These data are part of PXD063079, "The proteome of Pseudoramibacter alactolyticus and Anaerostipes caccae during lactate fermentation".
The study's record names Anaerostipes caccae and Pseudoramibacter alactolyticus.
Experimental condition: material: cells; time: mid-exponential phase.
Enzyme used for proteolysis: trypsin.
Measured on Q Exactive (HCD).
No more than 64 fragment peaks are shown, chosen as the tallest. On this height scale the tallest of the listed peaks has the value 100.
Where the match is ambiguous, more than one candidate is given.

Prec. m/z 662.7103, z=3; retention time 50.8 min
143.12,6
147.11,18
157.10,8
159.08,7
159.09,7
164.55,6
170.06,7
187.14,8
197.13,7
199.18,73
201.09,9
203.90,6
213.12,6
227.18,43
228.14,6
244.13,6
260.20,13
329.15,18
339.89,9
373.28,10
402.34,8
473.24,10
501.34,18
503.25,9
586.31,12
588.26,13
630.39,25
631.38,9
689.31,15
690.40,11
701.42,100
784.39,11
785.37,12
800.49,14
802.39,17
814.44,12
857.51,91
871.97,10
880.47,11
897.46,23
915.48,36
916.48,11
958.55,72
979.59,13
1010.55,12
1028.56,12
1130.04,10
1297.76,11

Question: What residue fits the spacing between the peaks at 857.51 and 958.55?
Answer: The gap is 101.04, which matches threonine (T), residue mass 101.05.

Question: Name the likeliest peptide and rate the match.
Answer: ILTDKQDTLTGVAEQLLK, 99%

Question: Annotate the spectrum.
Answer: 147.11 = y1; 260.20 = y2; 373.28 = y3; 187.14 = y3^2+; 501.34 = y4; 630.39 = y5; 701.42 = y6; 800.49 = y7; 857.51 = y8; 958.55 = y9; 880.47 = y16^2+; 227.18 = b2; 814.44 = b7; 915.48 = b8; 1028.56 = b9; 871.97 = y16-NH3^2+; 897.46 = b8-H2O; 1010.55 = b9-H2O; 199.18 = a2; 157.10 = internal GV; 159.08 = internal TG; 201.09 = internal AE; 244.13 = internal DK; 329.15 = internal AEQ; 473.24 = internal TDKQ

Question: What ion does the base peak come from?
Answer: The annotation at m/z 701.42 is y6, which stands for the last 6 residues (AEQLLK), charge 1+.

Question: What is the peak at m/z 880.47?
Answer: mz=880.47; ion=y16^2+; description=the last 16 residues (TDKQDTLTGVAEQLLK), charge 2+

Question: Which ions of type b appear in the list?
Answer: b2, b7, b8 and b9.

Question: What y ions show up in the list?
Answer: y1, y2, y3, y4, y5, y6, y7, y8, y9 and y16.